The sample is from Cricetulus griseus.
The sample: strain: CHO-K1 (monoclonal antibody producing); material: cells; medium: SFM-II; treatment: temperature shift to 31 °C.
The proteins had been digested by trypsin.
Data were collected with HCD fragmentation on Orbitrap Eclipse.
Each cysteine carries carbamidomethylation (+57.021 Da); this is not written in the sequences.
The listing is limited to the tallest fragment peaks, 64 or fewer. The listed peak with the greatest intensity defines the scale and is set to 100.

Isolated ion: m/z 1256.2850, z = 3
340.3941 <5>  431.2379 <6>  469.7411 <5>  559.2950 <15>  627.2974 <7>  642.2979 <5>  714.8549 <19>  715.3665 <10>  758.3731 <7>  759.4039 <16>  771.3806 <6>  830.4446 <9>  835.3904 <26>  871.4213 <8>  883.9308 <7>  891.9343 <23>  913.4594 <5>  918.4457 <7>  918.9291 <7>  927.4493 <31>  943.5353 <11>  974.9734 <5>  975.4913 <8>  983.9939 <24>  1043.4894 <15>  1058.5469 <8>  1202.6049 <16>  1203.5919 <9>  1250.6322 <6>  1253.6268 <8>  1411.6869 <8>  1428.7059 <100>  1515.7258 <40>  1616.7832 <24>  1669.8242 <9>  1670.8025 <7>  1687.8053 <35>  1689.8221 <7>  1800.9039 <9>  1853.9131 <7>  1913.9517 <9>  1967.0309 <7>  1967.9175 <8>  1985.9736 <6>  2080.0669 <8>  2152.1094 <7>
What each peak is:
  431.2379 y3+
  559.2950 y4+
  759.4039 y6+
  830.4446 y7+
  943.5353 y8+
  1058.5469 y9+
  1202.6049 y11+
  1428.7059 y13+
  714.8549 y13++
  1515.7258 y14+
  758.3731 y14++
  1616.7832 y15+
  1687.8053 y16+
  1800.9039 y17+
  1043.4894 b9+
  1253.6268 b11+
  835.3904 b15++
  891.9343 b16++
  1853.9131 b17+
  927.4493 b17++
  983.9939 b18++
  2080.0669 b19+
  1411.6869 y13-NH3+
  1669.8242 y16-H2O+
  1670.8025 y16-NH3+
  1967.0309 y19-H2O+
  918.4457 b17-H2O++
  918.9291 b17-NH3++
  975.4913 b18-NH3++
  1250.6322 precursor-NH3+++
  627.2974 int(PLTDAE)
Putative peptide: SEAWADNRLPLTDAELALIATSPEGSDLASLQQQR
Est. probability: 90%
Monoisotopic mass: 3765.8810 Da | Precursor error: -12.7 ppm | Matched intensity: 83% | Backbone bonds with an ion: 17 of 34 | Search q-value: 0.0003 | Stretches of unproven order: S1-L9, P10-L11, T12-E15, P23-E24, G25-S26, S30-L31, Q33-R35